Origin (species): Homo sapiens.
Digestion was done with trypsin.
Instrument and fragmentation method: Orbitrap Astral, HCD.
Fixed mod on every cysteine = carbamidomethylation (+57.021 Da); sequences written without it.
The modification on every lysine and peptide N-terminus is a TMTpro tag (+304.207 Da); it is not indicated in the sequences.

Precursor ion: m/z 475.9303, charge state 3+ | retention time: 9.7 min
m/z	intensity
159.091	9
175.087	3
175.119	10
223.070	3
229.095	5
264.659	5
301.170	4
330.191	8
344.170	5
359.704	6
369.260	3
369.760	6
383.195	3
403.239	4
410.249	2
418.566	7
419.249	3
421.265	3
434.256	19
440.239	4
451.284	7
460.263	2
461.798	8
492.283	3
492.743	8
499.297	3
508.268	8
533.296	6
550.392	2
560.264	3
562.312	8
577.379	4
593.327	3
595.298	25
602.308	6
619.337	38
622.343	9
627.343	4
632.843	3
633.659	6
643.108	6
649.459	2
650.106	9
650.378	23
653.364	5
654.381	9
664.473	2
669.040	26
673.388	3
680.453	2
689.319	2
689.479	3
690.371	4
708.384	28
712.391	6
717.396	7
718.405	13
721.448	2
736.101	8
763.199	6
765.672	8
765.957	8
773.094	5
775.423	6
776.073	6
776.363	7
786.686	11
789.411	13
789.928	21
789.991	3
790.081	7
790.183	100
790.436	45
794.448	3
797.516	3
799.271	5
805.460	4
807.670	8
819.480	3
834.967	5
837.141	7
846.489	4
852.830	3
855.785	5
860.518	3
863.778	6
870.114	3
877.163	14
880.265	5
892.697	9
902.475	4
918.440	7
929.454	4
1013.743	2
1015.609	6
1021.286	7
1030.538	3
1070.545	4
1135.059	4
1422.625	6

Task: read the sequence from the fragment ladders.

With m/z 475.9303 and charge 3+, the precursor has a neutral mass of 1424.769 Da.

Here is the y series, read from the C-terminus and starting from water plus a proton (19.018):
y1 175.119: +156.101 = R
y3 508.268: +333.149 = a gap that could be F + W
y4 595.298: +87.030 = S
y5 708.384: +113.086 = L/I
From the end of the y ladder to the whole peptide (MH+): 717.39 = a gap of unknown composition

The b ions, taken from the N-terminus, build up from a proton (1.007):
b1 434.256: +433.249 = E with the terminal +304.21
b2 562.312: +128.056 = Q
b3 619.337: +57.025 = G
b4 718.405: +99.068 = V

Sequence with mass gaps: EQGVLS{333.149}R. Any L could be I.

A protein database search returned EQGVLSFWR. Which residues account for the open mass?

333.149 = FW (calculated 333.148)
The whole peptide comes to 1424.774 Da, against 1424.769 measured.

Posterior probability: 99%
Annotation: 159.091 immonium W; 175.119 y1; 344.170 y2-NH3; 434.256 b1; 508.268 y3; 562.312 b2; 595.298 y4; 602.308 b3-NH3; 619.337 b3; 690.371 y5-H2O; 708.384 y5; 718.405 b4